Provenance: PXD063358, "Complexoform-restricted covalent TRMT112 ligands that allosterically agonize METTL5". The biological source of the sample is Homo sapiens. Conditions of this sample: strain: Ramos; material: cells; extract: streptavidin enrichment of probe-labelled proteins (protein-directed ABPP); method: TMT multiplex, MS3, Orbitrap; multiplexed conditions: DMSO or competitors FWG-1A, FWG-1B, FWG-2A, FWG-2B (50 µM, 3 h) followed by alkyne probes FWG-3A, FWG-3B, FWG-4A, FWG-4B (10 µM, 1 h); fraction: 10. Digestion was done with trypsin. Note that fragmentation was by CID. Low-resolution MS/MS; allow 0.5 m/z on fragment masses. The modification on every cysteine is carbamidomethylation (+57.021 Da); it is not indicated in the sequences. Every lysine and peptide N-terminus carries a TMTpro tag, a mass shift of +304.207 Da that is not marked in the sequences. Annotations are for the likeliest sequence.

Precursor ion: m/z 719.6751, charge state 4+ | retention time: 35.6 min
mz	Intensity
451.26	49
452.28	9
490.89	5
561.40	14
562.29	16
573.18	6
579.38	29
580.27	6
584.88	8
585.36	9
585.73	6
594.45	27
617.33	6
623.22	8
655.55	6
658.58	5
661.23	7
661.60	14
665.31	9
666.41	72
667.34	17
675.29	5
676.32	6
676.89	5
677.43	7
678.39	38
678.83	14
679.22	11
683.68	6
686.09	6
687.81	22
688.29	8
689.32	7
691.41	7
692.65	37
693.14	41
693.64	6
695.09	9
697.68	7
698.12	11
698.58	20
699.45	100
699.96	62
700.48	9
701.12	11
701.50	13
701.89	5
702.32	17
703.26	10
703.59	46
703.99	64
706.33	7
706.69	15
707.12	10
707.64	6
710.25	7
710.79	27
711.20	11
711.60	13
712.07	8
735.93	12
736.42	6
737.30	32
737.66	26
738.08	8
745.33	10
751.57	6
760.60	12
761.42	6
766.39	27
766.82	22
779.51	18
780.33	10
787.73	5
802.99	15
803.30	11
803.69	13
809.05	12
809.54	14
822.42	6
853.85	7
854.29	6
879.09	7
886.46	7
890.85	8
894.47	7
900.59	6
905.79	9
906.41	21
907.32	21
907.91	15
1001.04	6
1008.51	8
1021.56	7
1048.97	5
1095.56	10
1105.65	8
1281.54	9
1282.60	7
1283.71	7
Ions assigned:
y_3: 666.41
b_11^3+: 699.96
y_1: 451.26
y_10^2+: 703.59
y_2: 579.38
b_1 or b_12^3+: 737.66
y_4: 779.51
y_3 M+1: 667.34
y_2-H2O or b_7^3+: 561.40
b_5^2+: 735.93
y_7: 1095.56
y_4 M+1: 780.33
b_2^2+: 585.36
y_1 M+1: 452.28
b_12^2+: 1105.65
y_6: 1008.51
y_13^2+: 853.85
y_5: 894.47
y_2 M+1: 580.27
What it could be: {"KKPGM(ox)PNVSNDLSQK": "98%"}
PTMs: oxidation on M5; Elemental formula: C101[13C]28H219N25[15N]8O36S; Calculated mass: 2874.6743 Da; Intensity explained: 28%; Bonds covered: 9 of 14; Taxon: Homo sapiens; Neutral mass: 2874.671 Da; Residues the ladder does not order: K1-K2, P3-M5, P6-V8